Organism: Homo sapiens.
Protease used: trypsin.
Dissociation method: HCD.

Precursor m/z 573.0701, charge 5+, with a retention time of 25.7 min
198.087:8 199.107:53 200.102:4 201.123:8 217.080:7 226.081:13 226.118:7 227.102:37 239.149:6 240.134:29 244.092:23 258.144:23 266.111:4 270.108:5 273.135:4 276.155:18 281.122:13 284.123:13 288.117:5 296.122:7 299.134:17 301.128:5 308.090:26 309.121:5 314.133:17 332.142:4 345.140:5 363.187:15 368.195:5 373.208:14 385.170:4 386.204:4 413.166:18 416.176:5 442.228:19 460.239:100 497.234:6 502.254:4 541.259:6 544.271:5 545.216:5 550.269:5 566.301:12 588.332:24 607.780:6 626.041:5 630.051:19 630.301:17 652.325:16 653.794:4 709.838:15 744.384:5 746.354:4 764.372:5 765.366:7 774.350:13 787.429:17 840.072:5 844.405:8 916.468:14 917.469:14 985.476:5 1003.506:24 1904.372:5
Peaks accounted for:
460.239	y4
199.107	internal-TP
227.102	internal-PE
588.332	y5
1003.506	y9
244.092	b3
258.144	y2-H2O
442.228	y4-H2O
413.166	internal-PEGE
276.155	y2
314.133	internal-PSE
787.429	y7
652.325	y12^2
363.187	y3
709.838	y13^2
917.469	y8 iso1
916.468	y8
284.123	internal-PEG
226.081	b3-H2O
566.301	y10^2
296.122	internal-PSE-H2O
217.080	internal-SE
541.259	internal-PEGEK
764.372	y21^3
288.117	internal-DAT
416.176	internal-N[+0.9840]GDK
345.140	b4
270.108	internal-DAT-H2O
200.102	internal-AQ
385.170	internal-DATP
386.204	internal-GEKA
502.254	y9^2
266.111	internal-PEG-H2O
First choice: GDATPEGEKATEKEN[+0.9840]GDKSEAQKPSEK
Posterior probability: 99%
Modifications: deamidation on N15 | Elemental formula: C116H189N33O51 | Monoisotopic mass: 2860.3210 Da | Mass error: -2.4 ppm | Bonds covered: 13 of 26 | Protein: Hypoxia up-regulated protein 1 (HYOU1, Q9Y4L1) | Organism: Homo sapiens | Precursor neutral mass: 2860.314 Da | Residues whose order the peaks leave open: G1-A3, P5-E6, G7-E14, G16-D17, A21-Q22, E26-K27